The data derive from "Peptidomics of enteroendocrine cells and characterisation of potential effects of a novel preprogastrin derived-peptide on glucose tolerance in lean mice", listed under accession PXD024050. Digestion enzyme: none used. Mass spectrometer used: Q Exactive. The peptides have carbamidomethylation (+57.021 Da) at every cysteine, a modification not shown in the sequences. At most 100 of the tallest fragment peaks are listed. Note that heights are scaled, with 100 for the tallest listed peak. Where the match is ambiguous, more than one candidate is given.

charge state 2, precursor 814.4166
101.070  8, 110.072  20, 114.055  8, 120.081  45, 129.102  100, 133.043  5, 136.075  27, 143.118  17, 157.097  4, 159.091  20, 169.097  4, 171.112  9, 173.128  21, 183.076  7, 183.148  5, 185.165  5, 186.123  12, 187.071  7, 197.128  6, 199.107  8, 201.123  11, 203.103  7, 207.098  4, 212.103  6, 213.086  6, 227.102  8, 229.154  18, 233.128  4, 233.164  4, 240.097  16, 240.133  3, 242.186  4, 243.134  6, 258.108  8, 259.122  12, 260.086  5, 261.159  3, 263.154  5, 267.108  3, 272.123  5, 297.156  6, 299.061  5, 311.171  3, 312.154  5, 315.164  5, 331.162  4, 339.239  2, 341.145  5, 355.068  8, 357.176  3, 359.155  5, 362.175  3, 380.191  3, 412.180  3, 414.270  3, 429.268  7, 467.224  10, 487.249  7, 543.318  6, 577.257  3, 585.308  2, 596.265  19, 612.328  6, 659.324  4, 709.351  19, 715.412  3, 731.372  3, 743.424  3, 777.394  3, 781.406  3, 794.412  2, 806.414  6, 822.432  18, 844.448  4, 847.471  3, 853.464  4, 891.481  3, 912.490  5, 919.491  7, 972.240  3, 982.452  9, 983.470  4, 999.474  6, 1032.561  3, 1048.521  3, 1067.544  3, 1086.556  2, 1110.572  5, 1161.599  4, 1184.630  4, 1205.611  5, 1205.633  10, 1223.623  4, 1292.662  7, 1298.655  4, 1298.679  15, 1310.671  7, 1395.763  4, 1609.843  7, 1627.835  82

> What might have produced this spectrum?
(ac)-STVHEILCKLSLEG [90%]

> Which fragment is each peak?
110.07	immonium H
133.04	immonium C(cam)
187.07	y2-H2O+
203.10	a2+
213.09	b2-H2O+
312.15	b3-H2O+
380.19	HEI internal
467.22	b4+
596.27	b5+
612.33	b10++
709.35	b6+
806.41	y7+
822.43	b7+
919.49	y8+
982.45	b8+
1032.56	y9+
1110.57	b9+
1161.60	y10+
1205.63	b10-H2O+
1223.62	b10+
1292.66	b11-H2O+
1298.68	y11+
1310.67	b11+
1627.84	precursor+

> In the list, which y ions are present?
y7, y8, y9, y10 and y11.

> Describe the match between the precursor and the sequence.
Error in ppm: -6.2 (calculated m/z 814.4216).